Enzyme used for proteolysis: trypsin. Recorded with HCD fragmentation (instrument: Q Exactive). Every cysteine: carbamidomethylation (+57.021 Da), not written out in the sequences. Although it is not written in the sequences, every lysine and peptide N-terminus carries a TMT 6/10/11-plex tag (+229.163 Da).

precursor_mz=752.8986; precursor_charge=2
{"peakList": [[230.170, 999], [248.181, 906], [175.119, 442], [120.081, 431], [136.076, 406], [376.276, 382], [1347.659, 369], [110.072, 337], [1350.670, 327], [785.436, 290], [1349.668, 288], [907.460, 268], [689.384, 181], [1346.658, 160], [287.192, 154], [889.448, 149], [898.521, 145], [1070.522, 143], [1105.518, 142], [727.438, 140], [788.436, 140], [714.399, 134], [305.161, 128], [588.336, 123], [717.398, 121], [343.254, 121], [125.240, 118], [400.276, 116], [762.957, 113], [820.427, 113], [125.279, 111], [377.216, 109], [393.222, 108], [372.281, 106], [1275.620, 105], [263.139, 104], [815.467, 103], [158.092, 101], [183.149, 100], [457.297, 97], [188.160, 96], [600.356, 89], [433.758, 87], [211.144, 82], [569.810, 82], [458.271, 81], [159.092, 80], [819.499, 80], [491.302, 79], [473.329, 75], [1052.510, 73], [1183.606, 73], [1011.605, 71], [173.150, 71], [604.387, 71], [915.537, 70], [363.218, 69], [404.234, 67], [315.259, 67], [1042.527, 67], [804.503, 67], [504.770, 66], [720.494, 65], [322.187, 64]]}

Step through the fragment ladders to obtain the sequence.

Precursor m/z 752.8986, charge 2+, neutral mass 1503.783 Da.

The y ladder begins at 19.018 (water plus a proton) and is read from the C-terminus:
y1 175.119: +156.101 = R
y2 322.187: +147.068 = F
y(n) 1105.518: +783.331 = an unresolved gap
MH+ - last y ion: 399.27 = perhaps A + V, or G + L/I, after taking off the terminal +229.16 (order unknown)

The b series goes from the N-terminus, and its starting value is a proton (1.007):
b1 287.192: +286.185 = G with the terminal +229.16
b2 400.276: +113.084 = L/I
b3 457.297: +57.021 = G
b4 588.336: +131.039 = M
b5 689.384: +101.048 = T
b6 820.427: +131.043 = M
b7 907.460: +87.033 = S
b8 1070.522: +163.062 = Y
b9 1183.606: +113.084 = L/I
The last b ion falls 303.17 short of MH+ minus water, which corresponds to perhaps F + R (order unknown)

Match = GLGMTMSYLFR, mass (calc.) = 1503.778 Da. Telling L from I takes more than these masses.

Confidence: 99%
Ion assignments: 120.081 = immonium F, 136.076 = immonium Y, 158.092 = y1-NH3, 175.119 = y1, 230.170 = tag ion, 287.192 = b1, 305.161 = y2-NH3, 322.187 = y2, 372.281 = a2, 400.276 = b2, 457.297 = b3, 588.336 = b4, 689.384 = b5, 820.427 = b6, 889.448 = b7-H2O, 907.460 = b7, 1042.527 = a8, 1052.510 = b8-H2O, 1070.522 = b8, 1105.518 = y9, 1183.606 = b9